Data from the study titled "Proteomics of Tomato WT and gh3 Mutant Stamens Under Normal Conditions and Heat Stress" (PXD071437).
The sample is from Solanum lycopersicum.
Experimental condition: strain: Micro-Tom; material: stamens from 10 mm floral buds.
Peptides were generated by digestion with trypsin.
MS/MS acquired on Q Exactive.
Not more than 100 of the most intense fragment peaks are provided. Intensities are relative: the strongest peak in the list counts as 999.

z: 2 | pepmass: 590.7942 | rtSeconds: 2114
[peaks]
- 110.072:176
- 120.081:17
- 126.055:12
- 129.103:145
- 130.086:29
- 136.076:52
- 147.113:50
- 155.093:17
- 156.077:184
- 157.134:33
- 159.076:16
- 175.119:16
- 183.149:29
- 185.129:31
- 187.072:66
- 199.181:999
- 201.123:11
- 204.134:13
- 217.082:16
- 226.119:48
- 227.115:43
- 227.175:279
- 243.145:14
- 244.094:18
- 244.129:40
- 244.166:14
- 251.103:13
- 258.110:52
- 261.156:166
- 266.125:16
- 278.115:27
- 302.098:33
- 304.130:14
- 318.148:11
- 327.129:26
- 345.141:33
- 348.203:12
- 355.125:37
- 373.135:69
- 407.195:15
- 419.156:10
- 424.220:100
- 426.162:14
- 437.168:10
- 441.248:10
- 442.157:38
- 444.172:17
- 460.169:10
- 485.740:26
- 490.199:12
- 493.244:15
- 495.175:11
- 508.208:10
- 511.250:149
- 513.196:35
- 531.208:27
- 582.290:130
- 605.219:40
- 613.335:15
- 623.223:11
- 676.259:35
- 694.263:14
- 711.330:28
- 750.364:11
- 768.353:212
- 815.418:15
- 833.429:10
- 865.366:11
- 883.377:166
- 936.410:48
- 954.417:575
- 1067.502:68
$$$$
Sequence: LIADGEASYNK
Match probability: 0.99
Runners-up: none
Mods: none | Calculated monoisotopic mass: 1179.5772 Da | Precursor error: -2.8 ppm | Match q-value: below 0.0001 | Source protein: NADH dehydrogenase [ubiquinone] 1 beta subcomplex subunit 9 (A0A3Q7ETU1) | Position in protein: 53-63
Peak identities:
199.181 a(2)
954.417 y(9)
227.175 b(2)
768.353 y(7)
261.156 y(2)
883.377 y(8)
511.250 y(4)
129.103 y(1)-H2O
582.290 y(5)
424.220 y(3)
373.135 internal ADGE
1067.502 y(10)
187.072 internal AD
258.110 internal GEA
136.076 immonium Y
147.113 y(1)
936.410 y(9)-H2O
244.129 y(2)-NH3
302.098 internal DGE
157.134 internal IA-CO
345.141 internal GEAS
185.129 internal IA
130.086 y(1)-NH3
711.330 y(6)
278.115 internal YN
244.094 internal ADG
159.076 internal AS
407.195 y(3)-NH3
493.244 y(4)-H2O
243.145 y(2)-H2O
251.103 internal SY
865.366 y(8)-H2O